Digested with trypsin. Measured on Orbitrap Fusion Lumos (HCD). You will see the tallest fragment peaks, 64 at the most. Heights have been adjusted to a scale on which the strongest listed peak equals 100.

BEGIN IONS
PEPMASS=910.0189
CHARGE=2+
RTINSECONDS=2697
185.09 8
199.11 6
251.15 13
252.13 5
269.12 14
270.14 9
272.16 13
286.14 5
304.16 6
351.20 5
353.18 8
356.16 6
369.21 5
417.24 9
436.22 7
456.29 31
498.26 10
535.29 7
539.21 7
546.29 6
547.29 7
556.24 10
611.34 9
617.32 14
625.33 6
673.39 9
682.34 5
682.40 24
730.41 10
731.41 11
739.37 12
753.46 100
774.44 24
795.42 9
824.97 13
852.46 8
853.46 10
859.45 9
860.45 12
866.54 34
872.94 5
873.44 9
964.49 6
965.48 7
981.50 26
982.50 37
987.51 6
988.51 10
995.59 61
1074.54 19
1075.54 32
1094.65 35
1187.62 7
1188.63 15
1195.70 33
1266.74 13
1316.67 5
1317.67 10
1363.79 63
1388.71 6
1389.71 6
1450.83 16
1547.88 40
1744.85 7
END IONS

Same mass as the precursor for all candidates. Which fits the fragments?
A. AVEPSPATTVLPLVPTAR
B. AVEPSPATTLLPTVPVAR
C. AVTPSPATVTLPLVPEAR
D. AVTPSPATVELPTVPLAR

Option D. How many b and y ions match? 3 for A, 1 for B, 12 for C and 15 for D.

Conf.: near certain, 99%
Fragment matches:
  753.46 y7
  1363.79 y13
  995.59 y9
  1547.88 y15
  1094.65 y10
  866.54 y8
  1195.70 y11
  456.29 y4
  774.44 y15^2
  682.40 y13^2
  1450.83 y14
  272.16 b3
  824.97 y16^2
  1266.74 y12
  498.26 internal-PATVE
  611.34 internal-PATVEL
  270.14 internal-PAT
  673.39 y13-H2O^2
  353.18 internal-PSPA
  185.09 internal-PS
  535.29 b6-H2O
  199.11 internal-TP
  351.20 b4-H2O
  369.21 b4
  286.14 internal-TPS
  252.13 internal-PAT-H2O
Probably co-isolated: HLSSSLNLEPGNSAEISQEIAELER/3 at m/z 908.45, with b2 251.15, y2 304.16, y3 417.24, y4 546.29, y5 617.32, b6 625.33, y6 730.41, b7 739.37, b8 852.46, y7 859.45, b9 981.50, y8 987.51, y9 1074.54, y10 1187.62, y11 1316.67